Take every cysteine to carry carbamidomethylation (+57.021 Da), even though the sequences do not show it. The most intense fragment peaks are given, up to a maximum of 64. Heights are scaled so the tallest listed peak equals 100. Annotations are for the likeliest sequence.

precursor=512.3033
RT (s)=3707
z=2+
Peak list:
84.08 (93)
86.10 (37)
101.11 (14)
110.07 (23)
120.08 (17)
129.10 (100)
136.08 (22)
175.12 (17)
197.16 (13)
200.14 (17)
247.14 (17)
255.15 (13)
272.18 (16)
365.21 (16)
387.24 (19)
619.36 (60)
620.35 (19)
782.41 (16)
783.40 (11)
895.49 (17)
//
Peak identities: 175.12 [y1 +R], 619.36 [y5], 782.41 [y6 +Y], 895.49 [y7 +L], 387.24 [b3-H2O], 101.11 [a1], 84.08 [K-NH3 immonium], 86.10 [L/I immonium], 120.08 [F immonium], 136.08 [Y immonium]
Likeliest peptide: KLYPSLFR
Estimated probability: 0.99
Chemical formula: C50H78N12O11
Mass error: +0.7 ppm
Explained intensity: 56%
Backbone bonds with an ion: 4 of 7
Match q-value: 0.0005
Protein match: Glucose-6-phosphate 1-dehydrogenase (zwf, O54537)
Location: 20-27
Observed mass: 1022.592 Da

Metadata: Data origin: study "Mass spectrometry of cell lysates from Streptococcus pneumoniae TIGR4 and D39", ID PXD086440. The study covers Streptococcus pneumoniae TIGR4 and Streptococcus pneumoniae D39. Proteins were subjected to digestion with trypsin. MS/MS acquired on Q Exactive HF.